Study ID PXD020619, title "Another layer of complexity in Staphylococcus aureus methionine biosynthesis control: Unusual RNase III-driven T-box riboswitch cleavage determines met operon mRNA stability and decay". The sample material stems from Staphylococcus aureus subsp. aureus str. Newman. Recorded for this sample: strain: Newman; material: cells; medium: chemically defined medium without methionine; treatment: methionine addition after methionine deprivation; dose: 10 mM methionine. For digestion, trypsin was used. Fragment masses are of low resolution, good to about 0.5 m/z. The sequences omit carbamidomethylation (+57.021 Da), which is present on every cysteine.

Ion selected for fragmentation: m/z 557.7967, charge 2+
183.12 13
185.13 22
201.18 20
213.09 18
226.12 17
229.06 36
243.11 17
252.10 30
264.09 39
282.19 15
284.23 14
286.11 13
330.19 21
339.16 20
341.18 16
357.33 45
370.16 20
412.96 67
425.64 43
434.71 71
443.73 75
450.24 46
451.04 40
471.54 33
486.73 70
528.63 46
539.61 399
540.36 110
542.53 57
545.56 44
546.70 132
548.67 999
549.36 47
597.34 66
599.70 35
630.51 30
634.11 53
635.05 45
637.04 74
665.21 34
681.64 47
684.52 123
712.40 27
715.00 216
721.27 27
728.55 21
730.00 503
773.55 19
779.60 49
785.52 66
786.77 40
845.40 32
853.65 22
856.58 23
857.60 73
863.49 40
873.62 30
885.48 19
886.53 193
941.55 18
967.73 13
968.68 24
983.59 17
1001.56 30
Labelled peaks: {"y_2 +PK(+8.01)": 252.10, "y_4 +PT": 450.24, "y_5 +F": 597.34, "y_6 +S": 684.52, "y_7 +T": 785.52, "y_8 +T": 886.53, "y_9 +D": 1001.56, "b_2 +ID": 229.06, "b_3 +T": 330.19, "b_8": 863.49, "b_8-H2O": 845.40, "parent-H2O²⁺": 548.67}
Peptide matches:
- IDTTSFPTPK(+8.01) - secure
Elemental formula: C44[13C]6H79N9[15N]2O17
Precursor mass error: -0.8 ppm
Share of listed intensity explained: 36%
Organism: Staphylococcus aureus
Residues whose order the peaks leave open: P7-T8, P9-K10